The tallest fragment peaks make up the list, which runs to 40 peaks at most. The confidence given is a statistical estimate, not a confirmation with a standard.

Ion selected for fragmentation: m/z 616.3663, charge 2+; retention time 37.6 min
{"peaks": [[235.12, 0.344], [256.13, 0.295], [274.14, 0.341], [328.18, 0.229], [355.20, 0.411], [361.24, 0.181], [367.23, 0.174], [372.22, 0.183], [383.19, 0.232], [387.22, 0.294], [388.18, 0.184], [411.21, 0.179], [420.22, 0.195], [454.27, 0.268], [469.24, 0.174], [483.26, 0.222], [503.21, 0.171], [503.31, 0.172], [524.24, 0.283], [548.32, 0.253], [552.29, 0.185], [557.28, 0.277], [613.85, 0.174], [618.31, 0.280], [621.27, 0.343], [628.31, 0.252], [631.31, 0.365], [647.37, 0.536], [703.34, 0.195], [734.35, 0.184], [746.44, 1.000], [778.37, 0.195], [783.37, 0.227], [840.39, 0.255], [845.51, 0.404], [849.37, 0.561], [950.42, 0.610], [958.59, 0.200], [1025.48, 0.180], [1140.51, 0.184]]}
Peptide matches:
#1 SSVLVVGSAATLK (confidence 99%)
Modifications: none | Theoretical neutral mass: 1230.7184 Da | Matched intensity: 30% | Backbone bonds with an ion: 6 of 12 | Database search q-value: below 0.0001
Assignments: y3+ (361.24), y5+ (503.31), y7+ (647.37), y8+ (746.44), y9+ (845.51), y10+ (958.59), b3+ (274.14), b4+ (387.22), b3-H2O+ (256.13)

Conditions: The sample was prepared from Arabidopsis thaliana. The protease used was trypsin. Note that the instrument was maXis.